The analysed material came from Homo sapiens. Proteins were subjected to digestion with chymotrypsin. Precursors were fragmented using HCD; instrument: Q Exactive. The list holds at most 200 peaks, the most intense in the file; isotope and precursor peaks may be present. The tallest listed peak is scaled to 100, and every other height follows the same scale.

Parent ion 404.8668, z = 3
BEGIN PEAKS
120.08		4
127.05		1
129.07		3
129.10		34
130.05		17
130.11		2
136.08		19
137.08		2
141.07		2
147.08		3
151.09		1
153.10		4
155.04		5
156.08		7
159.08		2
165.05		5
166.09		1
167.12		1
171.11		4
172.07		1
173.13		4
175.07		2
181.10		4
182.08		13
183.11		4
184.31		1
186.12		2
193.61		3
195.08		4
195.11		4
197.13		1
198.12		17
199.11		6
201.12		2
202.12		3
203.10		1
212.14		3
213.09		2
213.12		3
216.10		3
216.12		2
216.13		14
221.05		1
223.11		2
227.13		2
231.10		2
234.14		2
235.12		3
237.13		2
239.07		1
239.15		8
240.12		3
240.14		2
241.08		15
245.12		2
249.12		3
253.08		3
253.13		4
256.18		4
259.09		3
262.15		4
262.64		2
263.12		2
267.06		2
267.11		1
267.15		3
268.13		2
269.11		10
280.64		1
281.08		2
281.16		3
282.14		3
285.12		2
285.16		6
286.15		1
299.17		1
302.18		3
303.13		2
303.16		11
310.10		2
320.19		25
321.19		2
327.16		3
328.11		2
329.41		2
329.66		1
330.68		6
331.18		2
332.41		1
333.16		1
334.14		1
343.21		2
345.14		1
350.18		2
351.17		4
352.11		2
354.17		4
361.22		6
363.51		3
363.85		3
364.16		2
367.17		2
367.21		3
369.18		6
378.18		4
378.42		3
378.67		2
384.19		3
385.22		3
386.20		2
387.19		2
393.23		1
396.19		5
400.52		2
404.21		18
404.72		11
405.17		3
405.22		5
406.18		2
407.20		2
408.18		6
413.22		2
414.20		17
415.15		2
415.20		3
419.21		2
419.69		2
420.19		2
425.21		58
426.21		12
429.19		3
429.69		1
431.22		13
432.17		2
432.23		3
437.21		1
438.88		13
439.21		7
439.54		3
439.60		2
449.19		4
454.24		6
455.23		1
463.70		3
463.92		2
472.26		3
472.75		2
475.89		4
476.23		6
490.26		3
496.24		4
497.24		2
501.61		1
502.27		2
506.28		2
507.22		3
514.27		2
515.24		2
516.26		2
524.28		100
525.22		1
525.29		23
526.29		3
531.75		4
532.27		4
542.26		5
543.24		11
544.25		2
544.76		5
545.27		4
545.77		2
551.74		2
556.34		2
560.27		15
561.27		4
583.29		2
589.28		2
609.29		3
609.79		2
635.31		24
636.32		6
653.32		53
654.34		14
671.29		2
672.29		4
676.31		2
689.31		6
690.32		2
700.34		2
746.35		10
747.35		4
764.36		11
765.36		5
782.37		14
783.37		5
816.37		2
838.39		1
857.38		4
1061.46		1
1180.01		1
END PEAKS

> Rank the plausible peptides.
1. KSSQEEVRSY - 99%

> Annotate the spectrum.
524.28 is y4 | 425.21 is y3 | 653.32 is y5 | 635.31 is y5-H2O | 525.29 is y4 iso1 | 136.08 is imm(Y) | 414.20 is b4-NH3 | 198.12 is b2-H2O | 241.08 is int. EE-H2O | 560.27 is b5 | 782.37 is y6 | 216.13 is b2 | 431.22 is b4 | 182.08 is y1 | 426.21 is y3 iso1 | 543.24 is b5-NH3 | 303.16 is b3 | 764.36 is y6-H2O | 269.11 is y2 | 689.31 is b6 | 408.18 is y3-NH3 | 636.32 is y5-H2O iso1 | 199.11 is b2-NH3 | 285.16 is b3-H2O | 542.26 is b5-H2O | 783.37 is y6 iso1 | 765.36 is y6-H2O iso1 | 672.29 is b6-NH3 | 256.18 is int. VR | 561.27 is b5 iso1 | 216.10 is int. SQ | 432.23 is b4 iso1 | 526.29 is y4 iso2 | 259.09 is int. EE | 327.16 is y5²⁺ | 415.20 is b4-NH3 iso1 | 385.22 is int. EVR | 147.08 is int. SS-CO | 367.21 is int. EVR-H2O | 544.25 is b5-NH3 iso1 | 262.64 is y4²⁺ | 516.26 is b9²⁺ | 137.08 is imm(Y) iso1 | 413.22 is b4-H2O | 175.07 is int. SS | 671.29 is b6-H2O | 506.28 is y4-H2O | 343.21 is int. VRS | 472.75 is b8²⁺ | 231.10 is int. EE-CO | 432.17 is int. SSQE | 407.20 is y3-H2O | 690.32 is b6 iso1 | 216.12 is b4²⁺ | 345.14 is int. SQE | 280.64 is b5²⁺ | 333.16 is y8³⁺